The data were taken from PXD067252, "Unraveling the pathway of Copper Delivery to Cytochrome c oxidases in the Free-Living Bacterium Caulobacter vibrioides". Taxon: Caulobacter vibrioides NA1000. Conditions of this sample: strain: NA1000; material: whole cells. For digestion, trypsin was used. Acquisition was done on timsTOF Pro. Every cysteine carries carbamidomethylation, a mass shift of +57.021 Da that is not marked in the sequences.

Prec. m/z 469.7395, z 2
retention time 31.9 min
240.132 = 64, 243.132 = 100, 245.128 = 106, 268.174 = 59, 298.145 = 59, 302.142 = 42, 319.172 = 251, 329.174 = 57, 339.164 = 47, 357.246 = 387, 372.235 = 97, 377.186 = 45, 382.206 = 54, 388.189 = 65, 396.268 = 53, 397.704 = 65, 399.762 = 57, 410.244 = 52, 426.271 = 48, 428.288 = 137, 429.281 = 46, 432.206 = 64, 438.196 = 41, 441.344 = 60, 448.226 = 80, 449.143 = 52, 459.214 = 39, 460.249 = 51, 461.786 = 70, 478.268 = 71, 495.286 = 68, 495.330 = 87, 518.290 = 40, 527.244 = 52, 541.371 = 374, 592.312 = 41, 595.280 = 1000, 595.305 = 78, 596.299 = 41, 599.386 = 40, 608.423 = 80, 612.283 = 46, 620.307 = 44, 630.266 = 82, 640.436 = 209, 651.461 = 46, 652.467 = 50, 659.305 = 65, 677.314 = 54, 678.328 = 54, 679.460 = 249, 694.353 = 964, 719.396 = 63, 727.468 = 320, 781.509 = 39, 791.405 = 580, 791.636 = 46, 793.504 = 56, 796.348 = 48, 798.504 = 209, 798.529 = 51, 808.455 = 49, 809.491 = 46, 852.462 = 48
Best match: FPVFESGR (98%)
Elemental formula: C44H63N11O12
Calculated mass: 937.4658 Da
Mass error: -1.4 ppm
Intensity explained: 41%
Bonds covered: 4 of 7
Protein: Octanoyltransferase (lipB, Q9A6B8)
Location: 69-76
Species: Caulobacter vibrioides
Assignments:
245.13  b2
298.15  y5++
302.14  y3-NH3
319.17  y3
339.16  y6-NH3++
592.31  a5
595.28  y5
620.31  b5
694.35  y6
791.41  y7